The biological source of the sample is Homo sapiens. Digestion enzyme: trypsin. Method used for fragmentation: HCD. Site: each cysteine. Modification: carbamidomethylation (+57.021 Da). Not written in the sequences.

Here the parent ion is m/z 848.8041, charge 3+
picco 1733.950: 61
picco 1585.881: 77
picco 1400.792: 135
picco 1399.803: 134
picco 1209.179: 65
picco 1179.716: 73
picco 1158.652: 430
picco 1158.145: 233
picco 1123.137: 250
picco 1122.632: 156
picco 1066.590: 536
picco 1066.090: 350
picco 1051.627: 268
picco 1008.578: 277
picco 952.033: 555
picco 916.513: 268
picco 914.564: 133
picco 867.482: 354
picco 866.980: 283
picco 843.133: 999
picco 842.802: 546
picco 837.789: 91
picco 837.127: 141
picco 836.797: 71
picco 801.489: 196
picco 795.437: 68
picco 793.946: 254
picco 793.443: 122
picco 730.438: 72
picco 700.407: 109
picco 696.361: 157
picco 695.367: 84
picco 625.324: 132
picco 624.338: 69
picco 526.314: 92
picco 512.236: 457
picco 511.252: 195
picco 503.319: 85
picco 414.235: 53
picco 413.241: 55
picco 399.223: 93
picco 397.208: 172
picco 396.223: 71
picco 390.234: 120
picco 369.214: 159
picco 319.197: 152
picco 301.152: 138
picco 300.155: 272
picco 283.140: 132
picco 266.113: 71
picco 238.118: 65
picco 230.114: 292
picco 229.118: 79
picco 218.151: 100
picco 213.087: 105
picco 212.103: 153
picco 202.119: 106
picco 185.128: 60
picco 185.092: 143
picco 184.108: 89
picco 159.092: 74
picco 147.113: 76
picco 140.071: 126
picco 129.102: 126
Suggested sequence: QTALDIAVFWGYKHIANLLATAK
Chance of being right: 0.99
Modifications: none
Elemental formula: C120H186N30O31
Theoretical neutral mass: 2543.3900 Da
Precursor mass error: +0.2 ppm
Share of listed intensity explained: 87%
Bonds covered: 19 of 22
Taxon: Homo sapiens
Neutral mass: 2543.390 Da
Residues the ladder does not order: Q1-T2, G11-Y12, N17-L18
Peak labels: 129.102 = y1-H2O, 147.113 = y1, 159.092 = Imm-W, 185.128 = int AL, 202.119 = a2, 212.103 = b2-H2O, 213.087 = b2-NH3, 218.151 = y2, 229.118 = int LD, 230.114 = b2, 283.140 = b3-H2O, 300.155 = int ALD, 301.152 = b3, 319.197 = y3, 390.234 = y4, 396.223 = b4-H2O, 397.208 = b4-NH3, 399.223 = int DIAV, 413.241 = int ALDI, 414.235 = b4, 503.319 = y5, 511.252 = b5-H2O, 512.236 = b5-NH3, 526.314 = y10++, 624.338 = b6-H2O, 625.324 = b6-NH3, 695.367 = b7-H2O, 696.361 = b7-NH3, 700.407 = y13++, 730.438 = y7, 793.443 = y14++, 801.489 = y8, 842.802 = parent-H2O+++, 843.133 = parent-NH3+++, 866.980 = y15++, 867.482 = y15++ isotope, 914.564 = y9, 916.513 = y16++, 952.033 = y17++, 1008.578 = y18++, 1051.627 = y10, 1066.090 = y19++, 1066.590 = y19++ isotope, 1122.632 = y20++, 1123.137 = y20++ isotope, 1158.145 = y21++, 1158.652 = y21++ isotope, 1179.716 = y11, 1399.803 = y13, 1585.881 = y14